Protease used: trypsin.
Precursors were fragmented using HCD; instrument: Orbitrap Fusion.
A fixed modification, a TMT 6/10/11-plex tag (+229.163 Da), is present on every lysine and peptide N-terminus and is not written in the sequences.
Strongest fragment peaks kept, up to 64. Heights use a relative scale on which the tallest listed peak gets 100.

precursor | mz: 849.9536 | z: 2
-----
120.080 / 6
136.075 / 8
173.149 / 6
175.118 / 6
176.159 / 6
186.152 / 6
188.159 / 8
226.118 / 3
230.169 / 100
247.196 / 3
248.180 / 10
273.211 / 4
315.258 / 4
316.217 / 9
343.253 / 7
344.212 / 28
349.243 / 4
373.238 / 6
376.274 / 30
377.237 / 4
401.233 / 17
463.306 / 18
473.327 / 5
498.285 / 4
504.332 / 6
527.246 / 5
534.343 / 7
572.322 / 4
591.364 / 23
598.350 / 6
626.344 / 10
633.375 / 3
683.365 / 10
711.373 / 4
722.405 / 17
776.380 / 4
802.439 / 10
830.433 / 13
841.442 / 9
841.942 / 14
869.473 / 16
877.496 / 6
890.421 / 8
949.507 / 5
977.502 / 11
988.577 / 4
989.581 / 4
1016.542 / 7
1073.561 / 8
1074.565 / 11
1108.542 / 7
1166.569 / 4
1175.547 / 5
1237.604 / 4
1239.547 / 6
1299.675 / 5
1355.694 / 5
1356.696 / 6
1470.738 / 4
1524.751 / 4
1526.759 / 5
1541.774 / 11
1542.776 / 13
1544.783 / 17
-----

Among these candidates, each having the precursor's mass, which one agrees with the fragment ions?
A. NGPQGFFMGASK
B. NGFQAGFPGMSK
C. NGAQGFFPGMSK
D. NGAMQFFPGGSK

A: NGPQGFFMGASK. Counting the matched b and y ions gives 17 for A, 5 for B, 5 for C and 5 for D.

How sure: 0.99
Annotation:
- 120.080: imm. F
- 226.118: int. PQ
- 230.169: cleaved tag
- 316.217: a1
- 344.212: b1
- 373.238: a2
- 376.274: y1
- 401.233: b2
- 463.306: y2
- 498.285: b3
- 534.343: y3
- 591.364: y4
- 598.350: a4
- 626.344: b4
- 683.365: b5
- 722.405: y5
- 802.439: a6
- 830.433: b6
- 841.442: precursor-NH3++
- 841.942: precursor-NH3++ M+1
- 869.473: y6
- 949.507: a7
- 977.502: b7
- 1016.542: y7
- 1073.561: y8
- 1108.542: b8
- 1355.694: y11
- 1356.696: y11 M+1